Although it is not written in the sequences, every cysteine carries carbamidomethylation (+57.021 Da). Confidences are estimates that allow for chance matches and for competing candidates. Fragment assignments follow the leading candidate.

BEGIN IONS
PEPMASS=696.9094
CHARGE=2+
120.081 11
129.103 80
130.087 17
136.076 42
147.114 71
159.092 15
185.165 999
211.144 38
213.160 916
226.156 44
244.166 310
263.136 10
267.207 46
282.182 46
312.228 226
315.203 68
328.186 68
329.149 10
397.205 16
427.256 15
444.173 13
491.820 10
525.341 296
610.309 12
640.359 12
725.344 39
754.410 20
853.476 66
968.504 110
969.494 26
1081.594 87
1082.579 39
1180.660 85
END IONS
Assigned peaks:
129.103 → y1-H2O
130.087 → y1-NH3
147.114 → y1
185.165 → a2
211.144 → int(PL)
213.160 → b2
226.156 → y2-H2O
244.166 → y2
282.182 → int(PLA)
312.228 → b3
315.203 → y3
328.186 → int(VID)
329.149 → int(DVN)
427.256 → int(VIDV)
444.173 → int(DVND)
525.341 → y5
640.359 → y6
754.410 → y7
853.476 → y8
968.504 → y9
1081.594 → y10
1180.660 → y11
Candidate sequences: {"VIVIDVNDPLAPK": "very strong"}
Mass error: +1.3 ppm | Cleavages seen: 10 of 12 | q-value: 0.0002 | Protein: Inorganic pyrophosphatase (SMACR_00229, A0A8S9A903) | Species: Sordaria macrospora | Precursor neutral mass: 1391.804 Da | Residues the ladder does not order: V1-I2, P9-L10

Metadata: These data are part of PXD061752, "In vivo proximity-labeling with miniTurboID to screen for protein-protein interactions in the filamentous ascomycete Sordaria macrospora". The origin of the sample is Sordaria macrospora. The sample: material: mycelium, biotin affinity-enriched proteins; medium: Biomalt maize medium. Proteins were digested with trypsin. Mass spectrometer: Q Exactive HF. Fragment m/z values are singly charged equivalents where a charge could be assigned, and as recorded otherwise.